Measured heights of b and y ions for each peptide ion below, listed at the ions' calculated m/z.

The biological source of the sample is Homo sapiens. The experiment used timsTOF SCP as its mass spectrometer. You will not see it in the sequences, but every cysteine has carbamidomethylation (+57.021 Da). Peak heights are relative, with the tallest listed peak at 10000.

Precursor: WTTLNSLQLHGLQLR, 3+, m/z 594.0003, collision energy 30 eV
539.330|10000 [y9 2+]
964.569|8057 [y8]
416.262|7314 [y3]
639.867|6851 [y11 2+]
586.367|6758 [y5]
418.759|6665 [y7 2+]
288.203|5278 [y2]
482.788|5093 [y8 2+]
696.410|4536 [y12 2+]
723.426|4443 [y6]
746.933|4353 [y13 2+]
797.457|4167 [y14 2+]
836.510|4075 [y7]
582.846|2686 [y10 2+]
616.309|2314 [b5]
529.346|1759 [y4]
288.134|833 [b2]

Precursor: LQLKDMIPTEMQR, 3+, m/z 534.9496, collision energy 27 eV
729.396|10000 [b6]
381.184|8848 [y6 2+]
563.261|7178 [y4]
761.361|6665 [y6]
598.356|2949 [b5]
664.308|1282 [y5]

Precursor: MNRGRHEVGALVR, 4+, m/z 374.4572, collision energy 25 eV
459.213|10000 [b4]
376.690|9678 [b6 2+]
441.212|7637 [b7 2+]
547.315|7637 [y10 2+]
519.257|6987 [b9 2+]
274.187|6880 [y2]
490.746|6665 [b8 2+]
611.317|6021 [b11 2+]
387.271|5269 [y3]
880.500|3765 [y8]
515.330|3010 [y5]
614.398|2473 [y6]
308.161|2151 [b5 2+]
402.192|1183 [b3]

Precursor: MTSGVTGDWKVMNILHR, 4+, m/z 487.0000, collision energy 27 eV
233.095|10000 [b2]
684.864|8706 [y11 2+]
598.840|7593 [y9 2+]
505.800|6021 [y8 2+]
392.218|4907 [y6 2+]
652.389|3982 [y5]
882.498|3704 [y7]
735.388|3425 [y12 2+]
476.217|3147 [b5]
1010.593|3057 [y8]
813.433|2778 [y14 2+]
783.429|2037 [y6]
425.262|1666 [y3]

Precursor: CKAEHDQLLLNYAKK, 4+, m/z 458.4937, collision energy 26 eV
435.182|10000 [b7 2+]
371.153|8130 [b6 2+]
509.308|7646 [y4]
491.724|7593 [b8 2+]
313.639|5830 [b5 2+]
346.245|5615 [y3]
548.266|4758 [b9 2+]
360.170|4492 [b3]
489.213|3958 [b4]
671.878|3796 [y11 2+]
661.830|3315 [b11 2+]
736.435|3154 [y6]
982.441|2942 [b8]
289.133|2246 [b2]
626.271|2192 [b5]
275.208|2139 [y2]
741.298|2032 [b6]
869.357|1550 [b7]
623.351|1177 [y5]

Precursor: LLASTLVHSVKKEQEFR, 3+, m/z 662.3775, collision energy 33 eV
226.119|10000 [y3 2+]
800.944|8633 [y13 2+]
750.420|8374 [y12 2+]
879.979|7520 [y15 2+]
693.878|7266 [y11 2+]
844.460|6665 [y14 2+]
418.717|6494 [y6 2+]
385.245|6152 [b4]
708.331|6152 [y5]
575.814|5981 [y9 2+]
322.187|5728 [y2]
482.764|5728 [y7 2+]
644.344|5386 [y10 2+]
639.401|5298 [b12 2+]
575.353|5044 [b11 2+]
964.521|4785 [y7]
936.521|4614 [y16 2+]
227.175|4529 [b2]
486.292|4272 [b5]
579.289|4016 [y4]
832.473|3931 [b15 2+]
1287.680|3589 [y10]
1063.589|3503 [y8]
298.213|2820 [b3]
511.306|2734 [b10 2+]
451.230|2478 [y3]
836.426|1965 [y6]
1150.621|1794 [y9]
599.376|1709 [b6]

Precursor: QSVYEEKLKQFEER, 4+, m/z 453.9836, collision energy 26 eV
580.273|10000 [y4]
668.349|8403 [y10 2+]
433.204|7979 [y3]
539.306|7979 [y8 2+]
603.828|7446 [y9 2+]
304.162|5000 [y2]
836.426|4575 [y6]
949.510|4363 [y7]
1077.605|4363 [y8]
708.331|3511 [y5]
749.880|2340 [y11 2+]

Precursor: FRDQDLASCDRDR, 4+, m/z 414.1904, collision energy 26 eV
440.191|10000 [y7 2+]
419.204|8369 [b3]
361.156|8262 [y5 2+]
281.141|8096 [y4 2+]
554.246|5708 [y9 2+]
223.627|4729 [y3 2+]
446.247|4238 [y3]
404.672|4131 [y6 2+]
662.289|2988 [b5]
304.177|2881 [b2]
290.146|2771 [y2]
547.262|2610 [b4]
561.274|2554 [y4]
496.733|1414 [y8 2+]
547.240|1196 [b9 2+]

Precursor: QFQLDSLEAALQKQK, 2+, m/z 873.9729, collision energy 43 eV
517.277|10000 [b4]
632.304|8857 [b5]
644.409|8286 [y5]
403.266|5859 [y3]
715.446|4285 [y6]
915.526|1285 [y8]
1230.669|1285 [y11]

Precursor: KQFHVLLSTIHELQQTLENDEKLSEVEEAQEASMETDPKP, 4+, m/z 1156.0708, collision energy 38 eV
753.441|10000 [b6]
557.293|8901 [y5]
456.245|6831 [y4]
341.218|6709 [y3]
773.941|5977 [b13 2+]
686.336|5488 [y6]
904.408|2439 [y8]

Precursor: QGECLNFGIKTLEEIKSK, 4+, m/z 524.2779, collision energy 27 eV
315.130|10000 [b3]
538.322|9482 [y9 2+]
475.324|6743 [y4]
594.864|6743 [y10 2+]
696.909|6001 [y12 2+]
623.374|5928 [y11 2+]
1075.636|5259 [y9]
475.161|4592 [b4]
362.240|3853 [y3]
753.930|3777 [y13 2+]
1245.741|3777 [y11]
604.366|3555 [y5]
234.145|2815 [y2]
810.472|2593 [y14 2+]
733.409|2296 [y6]
947.541|2296 [y8]
846.493|1777 [y7]

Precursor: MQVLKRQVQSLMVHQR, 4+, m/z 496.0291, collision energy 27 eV
440.236|10000 [y3]
539.305|4893 [y4]
335.676|4807 [y5 2+]
260.106|4377 [b2]
270.156|3862 [y4 2+]
499.764|3521 [y8 2+]
811.967|3391 [y13 2+]
303.178|3262 [y2]
600.354|3262 [b5]
359.175|3218 [b3]
691.378|2917 [y11 2+]
870.461|2617 [y7]
599.840|2532 [b10 2+]
783.429|2404 [y6]
656.382|2061 [b11 2+]
670.345|1888 [y5]
1111.641|386 [b9]

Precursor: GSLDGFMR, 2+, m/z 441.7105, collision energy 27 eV
510.249|10000 [y4]
625.276|8921 [y5]
738.360|7998 [y6]
825.392|5386 [y7]
258.145|5078 [b3]
306.159|4692 [y2]
453.228|1692 [y3]